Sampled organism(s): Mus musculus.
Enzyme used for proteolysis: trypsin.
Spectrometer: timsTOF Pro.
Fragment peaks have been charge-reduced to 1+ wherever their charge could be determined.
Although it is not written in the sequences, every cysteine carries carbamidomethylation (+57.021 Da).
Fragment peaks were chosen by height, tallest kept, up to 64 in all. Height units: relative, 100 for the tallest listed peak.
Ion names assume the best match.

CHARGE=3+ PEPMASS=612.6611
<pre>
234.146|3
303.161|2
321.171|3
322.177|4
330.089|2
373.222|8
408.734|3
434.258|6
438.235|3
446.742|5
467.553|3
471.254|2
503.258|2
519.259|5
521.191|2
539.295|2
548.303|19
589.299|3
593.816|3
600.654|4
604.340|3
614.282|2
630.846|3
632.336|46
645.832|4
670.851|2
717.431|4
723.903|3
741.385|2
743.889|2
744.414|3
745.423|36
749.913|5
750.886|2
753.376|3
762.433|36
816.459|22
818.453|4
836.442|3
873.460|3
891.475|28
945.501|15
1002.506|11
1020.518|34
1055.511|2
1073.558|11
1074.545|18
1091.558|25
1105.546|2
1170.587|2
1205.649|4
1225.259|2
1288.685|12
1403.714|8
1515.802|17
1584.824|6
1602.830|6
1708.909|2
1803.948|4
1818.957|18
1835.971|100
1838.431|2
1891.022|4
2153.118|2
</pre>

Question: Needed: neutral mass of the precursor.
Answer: The expression (m/z − 1.00728) × 3 evaluates to 1834.961 Da.

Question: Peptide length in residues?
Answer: Residues: 15.

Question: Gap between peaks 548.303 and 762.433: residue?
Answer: Measured gap 214.130 versus residue mass 214.132: a match to lysine (K) with hydroxyisobutyrylation.

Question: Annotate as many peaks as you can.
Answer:
234.146 → y2 +SK
321.171 → y3 +S
434.258 → y4 +I
548.303 → y5 +N
762.433 → y6 +K[hydroxyisobutyryl]
891.475 → y7 +E
1020.518 → y8 +E
1091.558 → y9 +A
519.259 → b4
632.336 → b5 +L
745.423 → b6 +L
816.459 → b7 +A
408.734 → b7²⁺
945.501 → b8 +E
1074.545 → b9 +E
1288.685 → b10 +K[hydroxyisobutyryl]
1515.802 → b12 +NI
1602.830 → b13 +S
303.161 → y3-H2O
744.414 → y6-H2O
873.460 → y7-H2O
1002.506 → y8-H2O
1073.558 → y9-H2O
593.816 → y10-H2O²⁺
1584.824 → b13-H2O
836.442 → b14-H2O²⁺
604.340 → a5
717.431 → a6
1835.971 → prec

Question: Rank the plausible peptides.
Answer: KFDQLLAEEK[hydroxyisobutyryl]NISSK
ID confidence: 90%

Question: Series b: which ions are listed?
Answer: b4, b5, b6, b7, b8, b9, b10, b12 and b13.